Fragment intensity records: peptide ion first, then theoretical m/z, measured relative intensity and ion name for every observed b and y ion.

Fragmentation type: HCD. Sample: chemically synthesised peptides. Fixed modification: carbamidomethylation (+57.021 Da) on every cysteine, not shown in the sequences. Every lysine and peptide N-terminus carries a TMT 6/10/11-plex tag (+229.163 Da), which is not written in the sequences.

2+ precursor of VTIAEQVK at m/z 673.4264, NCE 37
329.239	99	b1
376.276	100	y1
430.286	92	b2
475.344	48	y2
543.370	58	b3
603.403	50	y3
614.407	50	b4
732.445	43	y4
743.450	59	b5
803.482	82	y5
871.509	65	b6
916.567	35	y6
970.577	34	b7
1017.614	90	y7

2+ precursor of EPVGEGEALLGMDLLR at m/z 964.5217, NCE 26
175.119	14	y1
288.203	3	y2
359.213	100	b1
401.287	35	y3
456.266	2	b2
516.314	3	y4
555.334	12	b3
612.355	3	b4
704.376	10	y6
741.398	17	b5
785.419	33	y15^2
817.460	8	y7
927.462	11	b7
930.544	6	y8
1001.581	12	y9
1111.583	12	b9
1187.645	16	y11
1224.667	9	b10
1373.709	12	y13
1412.729	4	b12
1527.756	21	b13
1569.830	65	y15
1753.924	5	b15

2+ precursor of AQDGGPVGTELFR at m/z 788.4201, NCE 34
175.119	36	y1
301.207	35	b1
322.187	6	y2
429.266	20	b2
435.271	24	y3
544.293	100	b3
564.314	3	y4
601.314	9	b4
658.336	30	b5
665.362	2	y5
722.383	13	y6
755.389	4	b6
821.452	2	y7
854.457	23	b7
911.478	9	b8
918.504	10	y8
975.526	9	y9
1012.526	6	b9
1032.547	96	y10
1141.569	22	b10
1147.574	15	y11
1254.653	10	b11
1275.633	16	y12
1401.721	10	b12

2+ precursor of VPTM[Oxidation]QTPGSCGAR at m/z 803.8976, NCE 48
175.119	56	y1
246.156	5	y2
303.178	20	y3
329.239	100	b1
426.291	4	b2
463.208	10	y4
527.339	11	b3
550.240	7	y5
591.255	2	y11^2
607.262	7	y6
704.314	58	y7
805.362	7	y8
933.421	5	y9

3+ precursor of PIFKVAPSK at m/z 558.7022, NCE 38
280.684	4	y3^2
327.223	2	b1
376.276	20	y1
440.307	19	b2
463.308	9	y2
472.820	36	b4^2
522.354	45	b5^2
544.366	23	y6^2
557.873	68	b6^2
560.361	100	y3
587.375	10	b3
617.900	27	y7^2
631.398	44	y4
649.915	4	b8^2
674.442	7	y8^2
730.466	18	y5
944.633	3	b4
1043.702	3	b5
1114.739	4	b6
1234.792	1	y7

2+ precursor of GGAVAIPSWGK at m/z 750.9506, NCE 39
287.192	4	b1
344.213	5	b2
376.276	16	y1
415.250	25	b3
433.297	20	y2
514.319	38	b4
585.356	93	b5
619.377	13	y3
698.440	51	b6
706.409	7	y4
803.461	100	y5
882.525	3	b8
916.545	10	y6
987.582	8	y7
1086.651	6	y8

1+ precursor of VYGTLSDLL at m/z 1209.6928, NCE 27
329.239	25	b1
492.302	24	b2
549.323	10	b3
650.371	28	b4
763.455	39	b5
850.487	23	b6
881.461	9	y8
965.514	100	b7
1078.598	57	b8

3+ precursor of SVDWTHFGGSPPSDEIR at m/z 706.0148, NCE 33
175.119	24	y1
288.203	24	y2
317.202	5	b1
358.682	4	y6^2
407.209	21	y7^2
416.271	3	b2
417.246	19	y3
478.245	64	b6^2
531.298	52	b3
551.780	15	b7^2
580.290	16	b8^2
581.280	1	y11^2
608.801	17	b9^2
619.305	2	y5
649.810	17	y12^2
652.317	17	b10^2
700.843	3	b11^2
716.357	20	y6
717.377	33	b4
793.373	4	y14^2
813.410	66	y7
818.425	96	b5
850.399	4	b14^2
900.442	13	y8
914.921	6	b15^2
955.484	8	b6
957.464	23	y9
1014.485	100	y10
1161.553	62	y11
1216.595	2	b9
1298.612	5	y12
1303.627	4	b10

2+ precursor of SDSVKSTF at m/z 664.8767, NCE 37
166.086	2	y1
267.134	1	y2
317.202	19	b1
432.229	100	b2
488.297	38	b5^2
519.261	45	b3
531.813	31	b6^2
582.337	27	b7^2
618.330	41	b4
711.424	35	y4
810.492	8	y5
897.524	38	y6
1012.551	12	y7

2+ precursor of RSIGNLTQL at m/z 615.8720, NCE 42
132.102	16	y1
260.160	7	y2
322.208	7	b4^2
361.208	3	y3
379.230	100	b5^2
386.271	14	b1
435.772	32	b6^2
473.303	12	b2
486.295	28	b7^2
550.325	12	b8^2
586.387	2	b3
643.409	10	b4
757.452	66	b5
758.441	27	y7
870.536	10	b6
971.584	7	b7
1099.642	1	b8

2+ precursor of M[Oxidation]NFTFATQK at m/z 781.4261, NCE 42
376.276	100	y1
377.206	13	b1
491.249	9	b2
504.334	61	y2
605.382	56	y3
638.317	4	b3
676.419	40	y4
739.365	4	b4
823.488	41	y5
886.433	2	b5
924.535	15	y6
957.470	1	b6
1071.604	8	y7
1185.646	6	y8